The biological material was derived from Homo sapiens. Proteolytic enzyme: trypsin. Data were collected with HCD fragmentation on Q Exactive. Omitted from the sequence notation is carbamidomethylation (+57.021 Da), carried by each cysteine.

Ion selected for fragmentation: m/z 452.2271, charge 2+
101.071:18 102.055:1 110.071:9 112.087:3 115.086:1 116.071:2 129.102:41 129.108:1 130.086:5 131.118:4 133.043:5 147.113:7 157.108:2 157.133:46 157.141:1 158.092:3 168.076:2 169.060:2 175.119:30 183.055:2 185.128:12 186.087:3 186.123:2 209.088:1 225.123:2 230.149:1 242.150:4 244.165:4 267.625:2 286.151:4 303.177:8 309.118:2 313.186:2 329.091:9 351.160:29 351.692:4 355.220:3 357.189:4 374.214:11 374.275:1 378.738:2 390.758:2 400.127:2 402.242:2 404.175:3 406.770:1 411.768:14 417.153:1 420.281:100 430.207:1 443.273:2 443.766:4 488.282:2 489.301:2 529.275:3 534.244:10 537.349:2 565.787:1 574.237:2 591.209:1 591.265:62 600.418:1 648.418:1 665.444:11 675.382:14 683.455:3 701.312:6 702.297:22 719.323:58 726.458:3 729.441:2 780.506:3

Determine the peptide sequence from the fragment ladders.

Precursor record: m/z 452.2271 | charge 2+ | neutral mass 902.440 Da.

The y ladder begins at 19.018 (water plus a proton) and is read from the C-terminus:
y1 175.119: +156.101 = R
y2 303.177: +128.058 = Q
y3 374.214: +71.037 = A
y4 534.244: +160.030 = C(+57.02)
y5 591.265: +57.021 = G
y6 719.323: +128.058 = Q
MH+ exceeds the last y ion by 184.12, corresponding to perhaps A + L/I (order unknown)

The b-ion series, read from the N-terminus, with a start of 1.007 (one proton):
b2 185.128: +184.121 = perhaps A + L/I (order unknown)
b3 313.186: +128.058 = Q

Together the steps give [184.121 Da]QGCAQR, with each open stretch written as its mass.

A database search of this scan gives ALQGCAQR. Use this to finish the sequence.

AL weighs 184.121, for the gap of 184.121.
Calculated mass 902.439 Da; observed 902.440 Da.

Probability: 0.99
Assignments:
m/z 101.07: imm. Q
m/z 112.09: imm. R-NH3
m/z 133.04: imm. C(cam)
m/z 157.11: y1-H2O
m/z 157.13: a2
m/z 158.09: y1-NH3
m/z 175.12: y1
m/z 185.13: b2
m/z 186.09: int QG
m/z 242.15: int LQ
m/z 267.63: y4++
m/z 286.15: y2-NH3
m/z 303.18: y2
m/z 313.19: b3
m/z 357.19: y3-NH3
m/z 374.21: y3
m/z 417.15: int QGCA
m/z 534.24: y4
m/z 574.24: y5-NH3
m/z 591.27: y5
m/z 702.30: y6-NH3
m/z 719.32: y6